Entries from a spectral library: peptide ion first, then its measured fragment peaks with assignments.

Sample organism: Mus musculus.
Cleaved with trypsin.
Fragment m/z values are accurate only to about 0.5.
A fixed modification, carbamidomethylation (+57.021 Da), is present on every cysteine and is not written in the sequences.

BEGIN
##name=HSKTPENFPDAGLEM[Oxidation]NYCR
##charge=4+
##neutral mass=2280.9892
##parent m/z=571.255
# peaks
* 1045.52 [401]
* 941.47 [311] (b8)
* 916.47 [807]
* 888.33 [375] (y6)
* 825.38 [300]
* 824.34 [605]
* 807.21 [306]
* 806.29 [336]
* 760.22 [253]
* 759.24 [352] (y5)
* 698.24 [205] (b13²⁺)
* 696.21 [278]
* 695.29 [583]
* 641.79 [454] (b12²⁺)
* 641.23 [333]
* 633.35 [247]
* 627.52 [411]
* 614.25 [213]
* 613.22 [466] (y4 13C)
* 612.24 [1000] (y4)
* 595.16 [265] (y4-NH3)
* 578.24 [278]
* 577.74 [421] (b10²⁺)
* 577.24 [343]
* 498.18 [611] (y3)
* 471.82 [301]
* 471.11 [215] (b8²⁺)
* 462.70 [275]
* 454.19 [188] (b4)
* 341.13 [474]
* 339.65 [212]
* 335.18 [561] (y2)
* 318.11 [196] (y2-NH3)
* 284.11 [425]
* 227.07 [373]
* 225.06 [262] (b2)
* 213.07 [504]
* 199.14 [554]
* 195.04 [327]
* 175.07 [477] (y1)
END
How sure: 0.99